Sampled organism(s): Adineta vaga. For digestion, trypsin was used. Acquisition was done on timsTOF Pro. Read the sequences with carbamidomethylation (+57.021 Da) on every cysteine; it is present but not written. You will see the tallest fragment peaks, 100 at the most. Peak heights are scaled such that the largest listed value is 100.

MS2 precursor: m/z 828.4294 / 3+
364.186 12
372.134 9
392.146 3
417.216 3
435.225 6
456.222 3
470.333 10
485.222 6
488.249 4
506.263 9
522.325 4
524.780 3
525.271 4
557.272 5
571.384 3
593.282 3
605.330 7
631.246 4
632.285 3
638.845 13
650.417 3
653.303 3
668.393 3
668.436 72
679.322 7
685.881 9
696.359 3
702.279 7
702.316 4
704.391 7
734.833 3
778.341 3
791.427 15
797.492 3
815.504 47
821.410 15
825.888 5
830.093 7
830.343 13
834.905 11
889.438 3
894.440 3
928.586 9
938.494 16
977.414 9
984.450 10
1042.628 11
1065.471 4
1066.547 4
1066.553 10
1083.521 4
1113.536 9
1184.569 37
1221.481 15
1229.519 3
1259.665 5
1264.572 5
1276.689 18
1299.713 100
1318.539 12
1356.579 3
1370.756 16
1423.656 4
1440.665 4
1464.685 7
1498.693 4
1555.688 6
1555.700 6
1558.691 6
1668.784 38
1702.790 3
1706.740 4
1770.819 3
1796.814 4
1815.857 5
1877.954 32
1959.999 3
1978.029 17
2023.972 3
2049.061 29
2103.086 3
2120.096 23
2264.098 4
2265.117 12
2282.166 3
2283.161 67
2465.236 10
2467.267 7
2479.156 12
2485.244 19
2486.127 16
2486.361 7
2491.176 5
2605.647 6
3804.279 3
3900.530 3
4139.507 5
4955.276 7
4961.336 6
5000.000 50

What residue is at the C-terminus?
K, lysine.

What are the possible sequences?
TVYAAVGNHEAAPCNLFPTPIIK (99%)

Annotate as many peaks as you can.
y4: 470.333
y5: 571.384
y6: 668.436
y7: 815.504
y8: 928.586
y9: 1042.628
y11: 1299.713
y12: 1370.756
y12++: 685.881
y18: 1978.029
y19: 2049.061
y20: 2120.096
y21: 2283.161
b3: 364.186
b4: 435.225
b5: 506.263
b6: 605.330
b11: 1113.536
b11++: 557.272
b12: 1184.569
b15: 1555.700
b16: 1668.784
b16++: 834.905
b17: 1815.857
y6-H2O: 650.417
y7-H2O: 797.492
y18-H2O: 1959.999
y20-NH3: 2103.086
b4-H2O: 417.216
b5-H2O: 488.249
b14-H2O: 1423.656
b16-H2O++: 825.888
int PCN: 372.134
int PCNL: 485.222
int PCNLF: 632.285

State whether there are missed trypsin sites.
Zero.

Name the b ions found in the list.
b3, b4, b5, b6, b11, b12, b15, b16 and b17.